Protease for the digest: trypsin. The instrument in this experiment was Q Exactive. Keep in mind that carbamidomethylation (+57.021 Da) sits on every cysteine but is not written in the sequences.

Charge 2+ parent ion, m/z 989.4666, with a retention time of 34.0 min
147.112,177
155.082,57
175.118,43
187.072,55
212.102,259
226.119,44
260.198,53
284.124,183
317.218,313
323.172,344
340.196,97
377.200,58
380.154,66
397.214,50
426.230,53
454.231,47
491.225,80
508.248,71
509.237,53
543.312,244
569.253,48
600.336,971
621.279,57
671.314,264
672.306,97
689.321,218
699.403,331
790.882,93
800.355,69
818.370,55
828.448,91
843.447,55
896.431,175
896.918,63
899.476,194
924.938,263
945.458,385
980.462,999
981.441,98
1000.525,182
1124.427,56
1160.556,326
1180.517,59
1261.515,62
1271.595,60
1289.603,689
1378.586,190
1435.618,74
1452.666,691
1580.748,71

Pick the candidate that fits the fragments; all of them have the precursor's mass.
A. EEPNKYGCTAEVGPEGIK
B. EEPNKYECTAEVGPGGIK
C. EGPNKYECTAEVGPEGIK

C
Series b and y, matched ions: 14 for A, 4 for B and 22 for C.

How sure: 0.99
Ions assigned: 980.46 -> precursor-18^2; 600.34 -> y(6); 1452.67 -> y(13); 1289.60 -> y(12); 699.40 -> y(7); 1160.56 -> y(11); 317.22 -> y(3); 671.31 -> b(6)-18; 924.94 -> y(17)^2; 212.10 -> internal PN; 543.31 -> y(5); 689.32 -> b(6); 899.48 -> y(9); 1378.59 -> b(12); 284.12 -> b(3); 1000.53 -> y(10); 147.11 -> y(1); 896.43 -> y(16)^2; 340.20 -> internal PNK; 672.31 -> b(6)-17; 790.88 -> y(14)^2; 828.45 -> y(8); 1435.62 -> b(13); 508.25 -> b(5)-18; 1580.75 -> y(14); 800.36 -> b(7)-18; 380.15 -> b(4)-18; 1261.52 -> b(11)-18; 1271.60 -> y(12)-18; 155.08 -> internal GP; 818.37 -> b(7); 187.07 -> b(2); 260.20 -> y(2); 509.24 -> b(5)-17